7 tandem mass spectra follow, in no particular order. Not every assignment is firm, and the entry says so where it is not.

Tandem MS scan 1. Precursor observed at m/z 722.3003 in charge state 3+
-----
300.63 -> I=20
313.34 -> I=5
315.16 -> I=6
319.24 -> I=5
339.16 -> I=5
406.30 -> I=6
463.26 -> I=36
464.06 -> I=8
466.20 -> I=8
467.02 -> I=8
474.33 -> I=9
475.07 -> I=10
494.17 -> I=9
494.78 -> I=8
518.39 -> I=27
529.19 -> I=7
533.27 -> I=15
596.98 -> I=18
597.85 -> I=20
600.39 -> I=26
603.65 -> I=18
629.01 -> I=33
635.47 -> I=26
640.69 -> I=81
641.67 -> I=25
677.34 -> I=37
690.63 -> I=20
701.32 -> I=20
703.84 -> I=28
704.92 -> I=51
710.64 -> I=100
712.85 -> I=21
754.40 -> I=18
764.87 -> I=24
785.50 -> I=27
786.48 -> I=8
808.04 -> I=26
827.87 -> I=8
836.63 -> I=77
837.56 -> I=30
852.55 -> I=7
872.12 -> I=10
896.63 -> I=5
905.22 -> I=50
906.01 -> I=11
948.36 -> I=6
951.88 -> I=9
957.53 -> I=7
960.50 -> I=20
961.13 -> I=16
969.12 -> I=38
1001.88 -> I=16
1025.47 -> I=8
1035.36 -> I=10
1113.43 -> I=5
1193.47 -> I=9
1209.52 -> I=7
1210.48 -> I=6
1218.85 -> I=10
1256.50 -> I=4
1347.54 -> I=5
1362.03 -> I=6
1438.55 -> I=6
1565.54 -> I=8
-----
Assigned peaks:
y_6++	300.63
y_3	319.24
b_3-H2O	339.16
y_4	406.30
y_5	463.26
y_9++ or y_15-H2O+++	475.07
b_4	494.17
y_10++	518.39
b_5-H2O or y_17-H2O+++	533.27
y_6	600.39
b_20+++	635.47
y_14++	677.34
b_14++	690.63
b_15-H2O++	710.64
y_8	785.50
y_8 isotope	786.48
y_17++	808.04
y_18++	836.63
y_19++	905.22
y_9	948.36
y_20++	969.12
b_11-H2O	1025.47
y_10	1035.36
b_12-NH3	1113.43
y_12	1209.52
y_12 isotope	1210.48
b_16	1565.54
Likeliest peptide: [Acetyl]-GEQHGSSSGSSSSYGQHGSGSR
Certainty: fairly high, 85%
Next best: none found

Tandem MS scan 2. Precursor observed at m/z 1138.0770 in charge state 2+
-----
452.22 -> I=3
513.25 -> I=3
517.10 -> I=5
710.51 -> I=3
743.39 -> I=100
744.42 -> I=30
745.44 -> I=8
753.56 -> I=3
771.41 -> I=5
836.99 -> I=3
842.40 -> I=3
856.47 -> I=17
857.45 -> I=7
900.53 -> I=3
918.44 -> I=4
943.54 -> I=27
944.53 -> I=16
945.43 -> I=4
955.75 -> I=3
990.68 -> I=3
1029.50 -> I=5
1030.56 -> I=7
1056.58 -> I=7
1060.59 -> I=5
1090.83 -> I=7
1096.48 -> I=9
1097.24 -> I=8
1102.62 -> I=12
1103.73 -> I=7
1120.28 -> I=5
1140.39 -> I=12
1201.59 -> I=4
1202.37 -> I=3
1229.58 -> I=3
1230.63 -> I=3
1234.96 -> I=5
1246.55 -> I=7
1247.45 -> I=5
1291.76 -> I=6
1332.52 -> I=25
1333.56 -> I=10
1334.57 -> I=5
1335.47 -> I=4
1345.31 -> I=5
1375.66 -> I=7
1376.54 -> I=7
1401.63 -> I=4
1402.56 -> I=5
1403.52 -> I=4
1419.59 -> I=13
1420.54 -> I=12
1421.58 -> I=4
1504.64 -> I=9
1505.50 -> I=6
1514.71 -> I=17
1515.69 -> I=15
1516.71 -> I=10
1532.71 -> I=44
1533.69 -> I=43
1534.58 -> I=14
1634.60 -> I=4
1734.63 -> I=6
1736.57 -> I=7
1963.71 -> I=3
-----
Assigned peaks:
a_5	513.25
y_5	517.10
y_7	743.39
y_7 isotope	744.42
b_7	771.41
y_8	856.47
y_8 isotope	857.45
b_8	900.53
y_9	943.54
y_9 isotope	944.53
b_9	1029.50
y_10	1056.58
b_10-H2O	1201.59
y_11-NH3	1229.58
y_11-NH3 isotope	1230.63
y_11	1246.55
y_11 isotope	1247.45
b_11	1332.52
b_11 isotope	1333.56
y_12	1375.66
y_12 isotope	1376.54
b_12-H2O	1401.63
b_12-NH3	1402.56
b_12-NH3 isotope	1403.52
b_12	1419.59
b_12 isotope	1420.54
y_13	1504.64
y_13 isotope	1505.50
b_13-H2O	1514.71
b_13	1532.71
b_13 isotope	1533.69
y_15	1734.63
Likeliest peptide: KLAEVTEEEW[Trp->Kynurenin]LSIPEVGDAR
Certainty: low, 40%
Next best: none found

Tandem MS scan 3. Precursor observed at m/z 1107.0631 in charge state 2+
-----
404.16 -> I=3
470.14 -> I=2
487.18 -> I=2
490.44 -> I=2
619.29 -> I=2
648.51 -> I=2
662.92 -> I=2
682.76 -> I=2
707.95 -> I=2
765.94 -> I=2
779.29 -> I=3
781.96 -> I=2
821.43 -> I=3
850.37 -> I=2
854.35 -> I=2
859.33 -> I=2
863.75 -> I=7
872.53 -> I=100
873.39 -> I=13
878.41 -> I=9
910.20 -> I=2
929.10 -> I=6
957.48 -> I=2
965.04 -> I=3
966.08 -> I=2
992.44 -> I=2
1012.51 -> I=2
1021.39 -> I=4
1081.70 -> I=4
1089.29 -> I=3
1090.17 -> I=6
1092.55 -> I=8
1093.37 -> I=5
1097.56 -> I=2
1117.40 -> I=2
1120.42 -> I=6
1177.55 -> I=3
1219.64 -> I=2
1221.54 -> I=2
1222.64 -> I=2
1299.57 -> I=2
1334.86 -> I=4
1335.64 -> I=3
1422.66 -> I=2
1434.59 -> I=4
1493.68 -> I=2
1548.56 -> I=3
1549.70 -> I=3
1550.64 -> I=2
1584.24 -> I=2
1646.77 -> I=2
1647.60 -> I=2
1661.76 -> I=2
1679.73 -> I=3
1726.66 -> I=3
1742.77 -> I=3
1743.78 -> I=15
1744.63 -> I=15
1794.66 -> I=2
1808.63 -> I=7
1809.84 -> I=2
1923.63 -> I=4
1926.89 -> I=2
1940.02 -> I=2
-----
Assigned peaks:
b_5	470.14
b_9	850.37
y_17++	872.53
y_18++	929.10
y_9	1021.39
y_10	1120.42
y_17-NH3	1726.66
y_17	1743.78
y_17 isotope	1744.63
Likeliest peptide: VDAALPPGEGSVVNW[Trp->Kynurenin]SGQGLQK
Certainty: very low, 35%
Next best: none found

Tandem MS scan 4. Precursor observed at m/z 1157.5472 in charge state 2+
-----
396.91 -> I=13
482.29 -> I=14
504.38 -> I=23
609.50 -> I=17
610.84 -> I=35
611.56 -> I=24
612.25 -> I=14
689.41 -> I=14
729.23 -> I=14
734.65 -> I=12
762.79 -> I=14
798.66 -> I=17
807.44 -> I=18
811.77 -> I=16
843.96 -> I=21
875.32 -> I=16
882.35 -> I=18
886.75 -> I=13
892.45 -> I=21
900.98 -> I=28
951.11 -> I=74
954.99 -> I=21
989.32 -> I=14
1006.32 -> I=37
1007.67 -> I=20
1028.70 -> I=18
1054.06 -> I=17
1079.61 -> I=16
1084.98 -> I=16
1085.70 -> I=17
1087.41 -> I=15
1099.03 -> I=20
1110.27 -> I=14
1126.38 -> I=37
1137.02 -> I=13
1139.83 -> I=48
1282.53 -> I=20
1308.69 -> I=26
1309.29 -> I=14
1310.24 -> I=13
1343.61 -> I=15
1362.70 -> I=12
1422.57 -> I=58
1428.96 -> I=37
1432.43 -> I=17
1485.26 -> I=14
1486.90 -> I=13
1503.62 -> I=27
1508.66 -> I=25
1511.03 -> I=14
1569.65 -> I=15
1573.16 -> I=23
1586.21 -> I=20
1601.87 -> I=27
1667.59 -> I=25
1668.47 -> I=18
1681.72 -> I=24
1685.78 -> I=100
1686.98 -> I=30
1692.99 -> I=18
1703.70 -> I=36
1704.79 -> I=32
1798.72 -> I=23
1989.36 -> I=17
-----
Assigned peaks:
y_5	611.56
b_8-NH3	875.32
y_8	882.35
b_8	892.45
y_17++	951.11
b_9-NH3	989.32
b_9	1006.32
y_12	1308.69
b_12-H2O	1343.61
y_13	1422.57
b_13	1432.43
b_14	1503.62
y_14	1569.65
b_16-H2O	1685.78
b_16-H2O isotope	1686.98
b_16	1703.70
b_16 isotope	1704.79
Likeliest peptide: [Delta:H(2)C(2)]-EGNSPSFFNPEEAATVTSYLK
Certainty: very low, 35%
Next best: none found

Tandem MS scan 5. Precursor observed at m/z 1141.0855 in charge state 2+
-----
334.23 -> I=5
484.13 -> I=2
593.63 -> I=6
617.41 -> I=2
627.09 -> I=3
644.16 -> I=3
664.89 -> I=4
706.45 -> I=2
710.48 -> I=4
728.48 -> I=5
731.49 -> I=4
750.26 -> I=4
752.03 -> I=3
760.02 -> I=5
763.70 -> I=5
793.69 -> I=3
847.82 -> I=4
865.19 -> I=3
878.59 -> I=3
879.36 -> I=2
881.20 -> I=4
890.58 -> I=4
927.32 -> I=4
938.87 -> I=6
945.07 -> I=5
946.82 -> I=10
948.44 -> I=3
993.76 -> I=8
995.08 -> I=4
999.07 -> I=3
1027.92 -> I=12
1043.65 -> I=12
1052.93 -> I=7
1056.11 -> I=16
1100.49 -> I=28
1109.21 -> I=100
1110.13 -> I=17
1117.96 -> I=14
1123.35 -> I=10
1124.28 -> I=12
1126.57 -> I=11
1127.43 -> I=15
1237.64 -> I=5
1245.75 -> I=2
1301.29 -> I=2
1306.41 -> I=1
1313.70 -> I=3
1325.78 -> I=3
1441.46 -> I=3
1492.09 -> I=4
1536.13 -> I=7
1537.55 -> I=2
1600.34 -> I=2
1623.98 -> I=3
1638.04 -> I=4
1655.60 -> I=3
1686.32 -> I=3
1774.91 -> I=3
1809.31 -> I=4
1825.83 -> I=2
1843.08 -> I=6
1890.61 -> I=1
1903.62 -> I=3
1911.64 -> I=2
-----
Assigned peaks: none
Likeliest peptide: no reliable match

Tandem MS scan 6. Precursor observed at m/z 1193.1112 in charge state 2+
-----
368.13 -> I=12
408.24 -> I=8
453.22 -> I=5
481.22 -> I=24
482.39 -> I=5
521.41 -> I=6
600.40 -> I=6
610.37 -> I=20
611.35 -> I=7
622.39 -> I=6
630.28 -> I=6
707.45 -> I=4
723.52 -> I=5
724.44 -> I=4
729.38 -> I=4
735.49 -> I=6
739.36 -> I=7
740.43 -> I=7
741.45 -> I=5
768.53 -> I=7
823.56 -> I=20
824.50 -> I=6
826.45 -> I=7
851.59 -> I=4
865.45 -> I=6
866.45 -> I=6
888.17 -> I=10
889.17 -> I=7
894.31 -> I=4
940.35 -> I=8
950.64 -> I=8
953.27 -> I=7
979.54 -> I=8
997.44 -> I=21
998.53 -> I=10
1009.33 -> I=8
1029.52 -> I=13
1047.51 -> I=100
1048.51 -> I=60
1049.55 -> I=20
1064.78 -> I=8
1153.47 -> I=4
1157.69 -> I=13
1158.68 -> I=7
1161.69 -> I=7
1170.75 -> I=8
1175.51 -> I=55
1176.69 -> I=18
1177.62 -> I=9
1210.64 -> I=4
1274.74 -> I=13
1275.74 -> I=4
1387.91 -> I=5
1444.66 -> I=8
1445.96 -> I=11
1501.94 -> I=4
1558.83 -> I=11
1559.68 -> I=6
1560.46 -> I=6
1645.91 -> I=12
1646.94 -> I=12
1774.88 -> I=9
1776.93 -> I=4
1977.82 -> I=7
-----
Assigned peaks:
b_3	408.24
a_4	481.22
b_5	610.37
b_5 isotope	611.35
b_6-H2O	735.49
y_6	739.36
y_7-NH3	851.59
y_8-H2O	979.54
y_8	997.44
y_8 isotope	998.53
b_10-NH3	1161.69
Likeliest peptide: NHRTTE[Methyl]AEPKPLEEPKHETK
Certainty: very low, 30%
Next best: NHRTTEAE[Methyl]PKPLEEPKHETK - very low, 5%

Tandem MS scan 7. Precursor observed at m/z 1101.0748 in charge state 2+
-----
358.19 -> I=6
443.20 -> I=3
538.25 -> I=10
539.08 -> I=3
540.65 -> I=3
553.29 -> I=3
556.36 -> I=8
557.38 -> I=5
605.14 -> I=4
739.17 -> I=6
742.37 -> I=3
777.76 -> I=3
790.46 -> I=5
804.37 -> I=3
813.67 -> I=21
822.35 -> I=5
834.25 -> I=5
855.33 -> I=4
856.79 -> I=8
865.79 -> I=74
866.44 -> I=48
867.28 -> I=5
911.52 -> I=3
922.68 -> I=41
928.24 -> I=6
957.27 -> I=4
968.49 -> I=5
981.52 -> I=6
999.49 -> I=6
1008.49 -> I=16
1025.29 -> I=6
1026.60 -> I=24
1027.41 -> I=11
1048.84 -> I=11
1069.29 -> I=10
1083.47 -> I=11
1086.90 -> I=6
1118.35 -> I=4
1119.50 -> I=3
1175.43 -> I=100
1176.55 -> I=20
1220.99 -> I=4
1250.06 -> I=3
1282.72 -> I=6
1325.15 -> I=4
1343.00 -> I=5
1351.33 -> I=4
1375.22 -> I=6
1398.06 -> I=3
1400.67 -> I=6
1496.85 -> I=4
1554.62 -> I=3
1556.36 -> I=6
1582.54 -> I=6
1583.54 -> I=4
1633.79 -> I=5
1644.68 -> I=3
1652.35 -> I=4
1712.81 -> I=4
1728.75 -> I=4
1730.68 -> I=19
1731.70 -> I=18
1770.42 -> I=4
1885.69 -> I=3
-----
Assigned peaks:
b_3	358.19
a_4	443.20
y_19++	865.79
y_20++	922.68
y_12	981.52
b_9-H2O	1008.49
b_9	1026.60
b_9 isotope	1027.41
b_22++	1048.84
y_14	1175.43
y_14 isotope	1176.55
y_18	1633.79
y_19-H2O	1712.81
y_19	1730.68
y_19 isotope	1731.70
Likeliest peptide: [Delta:H(2)C(2)]-ALFLPPM[Oxidation]TLPPHGPAAGGSVAAS
Certainty: very low, 35%
Next best: none found

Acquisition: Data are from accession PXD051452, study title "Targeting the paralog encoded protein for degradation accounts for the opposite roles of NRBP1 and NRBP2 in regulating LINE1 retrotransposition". organism=Homo sapiens. The study asks how the paralogous pseudokinases NRBP1 and NRBP2 regulate LINE1 retrotransposition. Endogenous NRBP1/2 was immunoprecipitated from MCF-7 cells with an antibody recognising both proteins and compared with a normal rabbit IgG control, in three replicates, to define the interactome. CHAPS lysis, anti-NRBP1/2 or IgG immunoprecipitation on Protein G Dynabeads, 4–12% Bis-Tris gel, in-gel trypsin digestion; nanoLC C18 on LTQ Orbitrap XL (TOP5) or Orbitrap Elite (TOP25), data-dependent acquisition. The peptides result from digestion with trypsin. Low-resolution MS/MS; allow 0.5 m/z on fragment masses.